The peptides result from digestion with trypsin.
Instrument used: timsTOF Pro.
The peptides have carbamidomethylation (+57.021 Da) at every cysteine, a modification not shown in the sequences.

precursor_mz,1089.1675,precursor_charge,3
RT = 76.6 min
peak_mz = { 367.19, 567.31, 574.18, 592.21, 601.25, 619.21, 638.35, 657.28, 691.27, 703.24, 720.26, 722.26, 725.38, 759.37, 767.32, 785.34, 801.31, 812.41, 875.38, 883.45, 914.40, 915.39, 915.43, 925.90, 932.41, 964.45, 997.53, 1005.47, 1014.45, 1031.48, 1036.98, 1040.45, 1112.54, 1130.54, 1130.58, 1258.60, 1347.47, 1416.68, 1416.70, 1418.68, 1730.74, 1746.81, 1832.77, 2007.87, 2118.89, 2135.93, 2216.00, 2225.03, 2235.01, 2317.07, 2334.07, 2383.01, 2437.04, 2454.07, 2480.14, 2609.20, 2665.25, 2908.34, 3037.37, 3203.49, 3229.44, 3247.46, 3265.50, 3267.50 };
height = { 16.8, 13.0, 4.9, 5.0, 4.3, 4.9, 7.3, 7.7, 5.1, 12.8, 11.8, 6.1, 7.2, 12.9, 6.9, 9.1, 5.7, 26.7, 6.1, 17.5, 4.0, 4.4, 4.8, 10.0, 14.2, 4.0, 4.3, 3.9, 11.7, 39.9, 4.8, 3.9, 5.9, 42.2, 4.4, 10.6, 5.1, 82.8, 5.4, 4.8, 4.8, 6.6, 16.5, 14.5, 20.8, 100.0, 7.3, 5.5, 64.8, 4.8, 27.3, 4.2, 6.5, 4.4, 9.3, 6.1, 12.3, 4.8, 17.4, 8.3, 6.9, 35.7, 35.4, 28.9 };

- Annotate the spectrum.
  [(367.19, "y_3+"), (567.31, "y_5+"), (638.35, "y_6+"), (657.28, "b_7+"), (725.38, "y_7+"), (759.37, "y_14++"), (767.32, "b_8-H2O+"), (785.34, "b_8+"), (812.41, "y_8+"), (883.45, "y_9+"), (914.40, "b_9-H2O+"), (915.39, "b_9-NH3+"), (932.41, "b_9+"), (1014.45, "b_10-NH3+"), (1031.48, "b_10+"), (1112.54, "b_11-H2O+"), (1130.54, "b_11+"), (1258.60, "b_13+"), (1416.68, "y_13+"), (1730.74, "b_17-H2O+"), (1746.81, "y_16+"), (1832.77, "b_18-NH3+"), (2007.87, "y_18+"), (2118.89, "y_20-NH3+"), (2135.93, "y_20+"), (2235.01, "y_21+"), (2317.07, "y_22-NH3+"), (2334.07, "y_22+"), (2383.01, "b_22+"), (2437.04, "b_23-NH3+"), (2454.07, "b_23+"), (2609.20, "y_24+")]

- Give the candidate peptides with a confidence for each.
  QLDAGGDQFVVGANM(+15.99)NDTPYCLASSATVGYK - very strong, 99%

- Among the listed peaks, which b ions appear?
  b7, b8, b9, b10, b11, b13, b22 and b23.

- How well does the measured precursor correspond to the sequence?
  The mass error is +3.2 ppm, as the calculated m/z is 1089.1641.